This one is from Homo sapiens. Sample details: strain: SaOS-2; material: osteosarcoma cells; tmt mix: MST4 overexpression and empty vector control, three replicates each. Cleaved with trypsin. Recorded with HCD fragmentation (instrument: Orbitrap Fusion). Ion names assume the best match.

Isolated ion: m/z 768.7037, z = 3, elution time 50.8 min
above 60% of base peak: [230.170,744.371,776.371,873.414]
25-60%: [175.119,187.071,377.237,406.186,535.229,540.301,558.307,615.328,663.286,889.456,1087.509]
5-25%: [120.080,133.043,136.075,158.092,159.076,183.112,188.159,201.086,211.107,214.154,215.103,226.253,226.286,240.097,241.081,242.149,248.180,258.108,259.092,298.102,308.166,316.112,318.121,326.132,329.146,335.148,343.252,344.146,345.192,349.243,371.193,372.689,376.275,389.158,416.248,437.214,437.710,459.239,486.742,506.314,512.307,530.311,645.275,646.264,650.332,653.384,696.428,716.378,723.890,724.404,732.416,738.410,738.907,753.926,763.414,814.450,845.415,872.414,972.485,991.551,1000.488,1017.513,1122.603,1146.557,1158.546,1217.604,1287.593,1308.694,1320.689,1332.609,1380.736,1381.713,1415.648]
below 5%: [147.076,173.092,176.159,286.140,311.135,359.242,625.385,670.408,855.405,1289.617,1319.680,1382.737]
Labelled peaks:
| m/z | ion |
|---|---|
| 175.12 | y1 +R |
| 335.15 | y2 +C(cam) |
| 406.19 | y3 +A |
| 535.23 | y4 +E |
| 663.29 | y5 +Q |
| 776.37 | y6 +I |
| 889.46 | y7 +L |
| 1017.51 | y8 +Q |
| 1146.56 | y9 +E |
| 1217.60 | y10 +A |
| 1332.61 | y11 +D |
| 345.19 | b1 +(tmt)-D |
| 459.24 | b2 +N |
| 558.31 | b3 +V |
| 615.33 | b4 +G |
| 744.37 | b5 +E |
| 873.41 | b6 +E |
| 972.49 | b7 +V |
| 1087.51 | b8 +D |
| 1158.55 | b9 +A |
| 1287.59 | b10 +E |
| 1415.65 | b11 +Q |
| 158.09 | y1-NH3 |
| 318.12 | y2-NH3 |
| 389.16 | y3-NH3 |
| 645.28 | y5-H2O |
| 646.26 | y5-NH3 |
| 1000.49 | y8-NH3 |
| 540.30 | b3-H2O |
| 855.41 | b6-H2O |
| 530.31 | a3 |
| 716.38 | a5 |
| 845.42 | a6 |
| 159.08 | GE-CO internal |
| 173.09 | AE-CO internal |
| 187.07 | GE internal |
| 201.09 | AE internal |
| 214.15 | QL-CO internal |
| 215.10 | VD internal |
| 240.10 | EQ-H2O internal |
| 241.08 | EE-H2O internal |
| 242.15 | QL internal |
| 258.11 | EQ internal |
| 259.09 | EE internal |
| 286.14 | VGE internal |
| 298.10 | GEE-H2O internal |
| 311.14 | AEQ-H2O internal |
| 316.11 | GEE internal |
| 326.13 | EVD-H2O internal |
| 329.15 | AEQ internal |
| 344.15 | EVD internal |
| 371.19 | EQL internal |
| 133.04 | Imm-C(cam) |
| 230.17 | tag ion |
Proposed peptide: (tmt)-DNVGEEVDAEQLIQEAC(cam)R
Certainty: firm
Modifications: a TMT 6/10/11-plex tag on the N-terminus and carbamidomethylation on C17
Molecular formula: C91[13C]4H155N26[15N]O37S
Calculated monoisotopic mass: 2303.0902 Da
Explained intensity: 74%
From protein: Deoxynucleotidyltransferase terminal-interacting protein 1 (DNTTIP1, Q9H147)
Position in protein: 102-119
Observed mass: 2303.089 Da